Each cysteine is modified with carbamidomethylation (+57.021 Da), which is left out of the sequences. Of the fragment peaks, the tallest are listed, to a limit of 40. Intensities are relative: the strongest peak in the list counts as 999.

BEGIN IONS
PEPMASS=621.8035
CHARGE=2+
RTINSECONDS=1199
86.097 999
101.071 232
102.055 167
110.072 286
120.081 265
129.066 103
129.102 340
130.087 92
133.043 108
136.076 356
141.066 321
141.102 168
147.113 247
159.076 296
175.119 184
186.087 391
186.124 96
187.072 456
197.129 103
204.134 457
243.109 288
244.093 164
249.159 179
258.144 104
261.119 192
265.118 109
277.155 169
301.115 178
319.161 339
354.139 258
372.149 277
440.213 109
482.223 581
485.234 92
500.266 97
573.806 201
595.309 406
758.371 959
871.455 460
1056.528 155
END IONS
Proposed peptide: ADGQIYIYDGK, very high, 99%
PTMs: none
Bond coverage: 9 of 10
Protein: WD repeat-containing protein 1 (WDR1, O75083)
Taxon: Homo sapiens
Observed mass: 1241.592 Da
Order not shown by the fragments: A1-D2
Peaks accounted for:
imm. L/I 86.097
imm. Q 101.071
y1-H2O+ 129.102
y1-NH3+ 130.087
imm. Y 136.076
y1+ 147.113
a2+ 159.076
int(GQ) 186.087
y2-H2O+ 186.124
b2+ 187.072
y2+ 204.134
b3+ 244.093
int(IY-CO) 249.159
int(IY) 277.155
int(DGQ) 301.115
y3+ 319.161
b4-H2O+ 354.139
b4+ 372.149
y4+ 482.223
b5+ 485.234
y5+ 595.309
y6+ 758.371
y7+ 871.455
y9+ 1056.528

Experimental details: The specimen is from Homo sapiens. Note that fragmentation was by HCD.